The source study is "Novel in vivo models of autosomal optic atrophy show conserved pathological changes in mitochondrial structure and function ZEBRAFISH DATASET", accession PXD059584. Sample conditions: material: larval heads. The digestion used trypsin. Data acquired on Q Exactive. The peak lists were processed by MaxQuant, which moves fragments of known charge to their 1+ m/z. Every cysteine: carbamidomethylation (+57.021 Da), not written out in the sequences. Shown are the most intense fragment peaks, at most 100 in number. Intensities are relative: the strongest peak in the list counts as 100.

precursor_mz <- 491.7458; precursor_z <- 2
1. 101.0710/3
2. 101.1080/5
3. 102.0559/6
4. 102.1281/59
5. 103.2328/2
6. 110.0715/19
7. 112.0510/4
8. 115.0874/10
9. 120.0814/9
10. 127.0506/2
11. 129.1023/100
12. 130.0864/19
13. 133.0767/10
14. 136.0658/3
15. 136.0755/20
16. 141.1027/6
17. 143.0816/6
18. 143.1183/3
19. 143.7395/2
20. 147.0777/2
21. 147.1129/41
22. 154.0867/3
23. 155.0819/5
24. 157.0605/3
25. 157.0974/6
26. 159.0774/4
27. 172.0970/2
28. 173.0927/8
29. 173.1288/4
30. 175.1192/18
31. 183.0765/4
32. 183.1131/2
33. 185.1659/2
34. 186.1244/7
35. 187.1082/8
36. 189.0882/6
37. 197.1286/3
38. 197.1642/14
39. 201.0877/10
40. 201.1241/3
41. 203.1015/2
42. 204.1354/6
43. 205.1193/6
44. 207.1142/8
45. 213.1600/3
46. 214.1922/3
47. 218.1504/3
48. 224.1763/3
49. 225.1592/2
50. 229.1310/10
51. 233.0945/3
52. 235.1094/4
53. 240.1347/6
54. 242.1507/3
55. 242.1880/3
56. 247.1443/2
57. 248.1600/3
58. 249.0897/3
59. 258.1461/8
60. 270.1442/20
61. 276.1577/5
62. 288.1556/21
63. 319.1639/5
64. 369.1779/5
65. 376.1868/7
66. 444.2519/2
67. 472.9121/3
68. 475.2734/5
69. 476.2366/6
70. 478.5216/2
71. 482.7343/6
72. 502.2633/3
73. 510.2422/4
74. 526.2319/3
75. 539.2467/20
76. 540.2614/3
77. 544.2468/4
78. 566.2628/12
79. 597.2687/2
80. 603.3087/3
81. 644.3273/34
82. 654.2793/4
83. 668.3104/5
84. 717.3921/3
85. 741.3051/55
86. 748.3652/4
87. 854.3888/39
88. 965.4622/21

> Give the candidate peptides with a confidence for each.
KISDYGGDK (secure, 99%)

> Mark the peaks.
[(129.1023, "y1-H2O"), (741.3051, "y7"), (147.1129, "y1"), (854.3888, "y8"), (136.0755, "imm(Y)"), (539.2467, "y5"), (130.0864, "y1-NH3"), (376.1868, "y4"), (482.7343, "parent-H2O^2+"), (319.1639, "y3"), (101.1080, "a1"), (654.2793, "y6"), (224.1763, "b2-H2O"), (214.1922, "a2"), (242.1880, "b2"), (225.1592, "b2-NH3"), (444.2519, "b4")]

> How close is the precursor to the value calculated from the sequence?
The error is +0.3 ppm, given a calculated m/z of 491.7456.

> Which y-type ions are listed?
y1, y3, y4, y5, y6, y7 and y8.

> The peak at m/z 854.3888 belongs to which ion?
That's y8 at m/z 854.3888, in other words the last 8 residues (ISDYGGDK), charge 1+.

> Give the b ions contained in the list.
b2 and b4.